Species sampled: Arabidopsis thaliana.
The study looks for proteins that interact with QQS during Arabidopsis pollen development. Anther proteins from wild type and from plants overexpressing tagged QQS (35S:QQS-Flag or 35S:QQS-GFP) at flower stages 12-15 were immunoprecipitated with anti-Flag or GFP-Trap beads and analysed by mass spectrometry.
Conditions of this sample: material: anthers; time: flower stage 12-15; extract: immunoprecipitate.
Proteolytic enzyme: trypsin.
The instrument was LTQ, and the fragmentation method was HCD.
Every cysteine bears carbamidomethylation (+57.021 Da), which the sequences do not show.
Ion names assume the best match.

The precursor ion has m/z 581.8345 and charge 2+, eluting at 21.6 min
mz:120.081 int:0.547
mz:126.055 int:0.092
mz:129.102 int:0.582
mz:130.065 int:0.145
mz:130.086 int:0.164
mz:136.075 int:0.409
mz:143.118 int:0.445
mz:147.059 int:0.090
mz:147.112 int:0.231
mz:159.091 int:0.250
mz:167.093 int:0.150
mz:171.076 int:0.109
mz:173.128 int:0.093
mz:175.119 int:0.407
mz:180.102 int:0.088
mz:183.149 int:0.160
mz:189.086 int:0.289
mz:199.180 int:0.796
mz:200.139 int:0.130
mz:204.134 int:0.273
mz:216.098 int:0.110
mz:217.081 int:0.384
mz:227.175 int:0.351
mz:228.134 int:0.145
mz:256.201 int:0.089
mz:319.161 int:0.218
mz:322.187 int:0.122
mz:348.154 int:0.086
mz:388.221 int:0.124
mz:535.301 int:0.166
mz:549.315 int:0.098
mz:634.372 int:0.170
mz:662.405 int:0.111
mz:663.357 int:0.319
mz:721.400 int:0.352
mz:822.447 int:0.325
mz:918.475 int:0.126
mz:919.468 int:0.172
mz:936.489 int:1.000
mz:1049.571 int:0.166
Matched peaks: imm(F) = 120.081 | int(TS-H2O) = 171.076 | y1+ = 175.119 | int(TS) = 189.086 | a2+ = 199.180 | int(LN-CO) = 200.139 | int(NT) = 216.098 | b2+ = 227.175 | int(LN) = 228.134 | y2+ = 322.187 | y4+ = 535.301 | y5+ = 634.372 | y6+ = 721.400 | y7+ = 822.447 | y8-H2O+ = 918.475 | y8-NH3+ = 919.468 | y8+ = 936.489 | y9+ = 1049.571
Proposed sequence: ILNTSVNVFR (99%)
Calculated mass: 1161.6506 Da
Error: +3.3 ppm
Bonds covered: 8 of 9
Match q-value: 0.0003
Protein match: Phosphoglycerate mutase-like protein 4 (At3g50520, Q9SCS3)
Protein's organism: Arabidopsis thaliana
Precursor neutral mass: 1161.654 Da